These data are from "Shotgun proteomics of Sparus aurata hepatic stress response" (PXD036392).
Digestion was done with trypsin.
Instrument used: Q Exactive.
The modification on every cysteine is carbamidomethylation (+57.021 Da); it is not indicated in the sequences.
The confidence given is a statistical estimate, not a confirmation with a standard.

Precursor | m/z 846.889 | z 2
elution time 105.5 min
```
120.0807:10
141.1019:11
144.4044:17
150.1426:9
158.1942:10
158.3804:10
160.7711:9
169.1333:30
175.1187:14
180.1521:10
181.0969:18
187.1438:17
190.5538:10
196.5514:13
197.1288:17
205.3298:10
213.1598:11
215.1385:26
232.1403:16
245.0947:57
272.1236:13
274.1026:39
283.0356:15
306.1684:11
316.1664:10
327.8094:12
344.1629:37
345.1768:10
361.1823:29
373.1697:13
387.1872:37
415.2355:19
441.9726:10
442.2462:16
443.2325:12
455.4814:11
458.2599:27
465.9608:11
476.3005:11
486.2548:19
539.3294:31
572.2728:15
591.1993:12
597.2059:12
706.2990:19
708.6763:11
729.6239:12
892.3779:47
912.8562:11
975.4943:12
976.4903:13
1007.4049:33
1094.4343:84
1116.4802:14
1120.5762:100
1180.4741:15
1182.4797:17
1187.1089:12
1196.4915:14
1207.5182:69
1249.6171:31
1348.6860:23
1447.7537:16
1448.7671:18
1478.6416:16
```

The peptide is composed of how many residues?
15 amino acid residues.

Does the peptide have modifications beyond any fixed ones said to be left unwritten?
No, nothing to report.

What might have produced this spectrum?
LTGDVLSDWTEDEGR
Probability: 99%

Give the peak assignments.
175.1187 is y1, 187.1438 is a2, 197.1288 is b2-H2O, 215.1385 is b2, 232.1403 is y2, 272.1236 is internal-GDV, 274.1026 is internal-TGD, 361.1823 is y3, 373.1697 is internal-TGDV, 387.1872 is b4, 458.2599 is a5, 486.2548 is b5, 706.2990 is y6, 892.3779 is y7, 1007.4049 is y8, 1094.4343 is y9, 1207.5182 is y10, 1478.6416 is y13

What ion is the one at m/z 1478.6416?
m/z 1478.6416 is identified as y13, representing the last 13 residues (GDVLSDWTEDEGR), charge 1+.